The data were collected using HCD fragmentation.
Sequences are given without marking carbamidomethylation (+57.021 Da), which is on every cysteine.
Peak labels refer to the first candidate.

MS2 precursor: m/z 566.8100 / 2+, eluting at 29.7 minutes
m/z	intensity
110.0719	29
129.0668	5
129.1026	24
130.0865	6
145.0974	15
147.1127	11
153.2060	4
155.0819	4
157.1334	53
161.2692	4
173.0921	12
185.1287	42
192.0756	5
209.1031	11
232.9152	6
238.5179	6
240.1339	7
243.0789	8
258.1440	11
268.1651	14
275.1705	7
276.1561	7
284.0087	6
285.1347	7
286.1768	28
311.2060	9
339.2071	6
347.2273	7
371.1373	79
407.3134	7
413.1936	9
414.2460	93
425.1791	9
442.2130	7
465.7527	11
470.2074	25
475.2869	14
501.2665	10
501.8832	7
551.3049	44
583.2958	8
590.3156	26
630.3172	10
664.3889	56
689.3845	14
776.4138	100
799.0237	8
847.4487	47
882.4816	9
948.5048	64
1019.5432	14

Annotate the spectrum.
[(147.1127, "y1 +K"), (347.2273, "y3 +TV"), (475.2869, "y4 +Q"), (590.3156, "y5 +D"), (689.3845, "y6 +V"), (776.4138, "y7 +S"), (847.4487, "y8 +A"), (948.5048, "y9 +T"), (1019.5432, "y10 +A"), (185.1287, "b2 +LA"), (286.1768, "b3 +T"), (129.1026, "y1-H2O"), (130.0865, "y1-NH3"), (465.7527, "y9-H2O++"), (501.2665, "y10-H2O++"), (268.1651, "b3-H2O"), (339.2071, "b4-H2O"), (157.1334, "a2"), (145.0974, "internal AT-CO"), (155.0819, "internal AT-H2O"), (173.0921, "internal AT"), (240.1339, "internal ASV-H2O"), (258.1440, "internal ASV")]

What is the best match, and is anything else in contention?
LATASVDQTVK (90%)

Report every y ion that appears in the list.
y1, y3, y4, y5, y6, y7, y8, y9 and y10.

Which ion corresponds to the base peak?
m/z 776.4138 represents y7, namely the last 7 residues (SVDQTVK), charge 1+.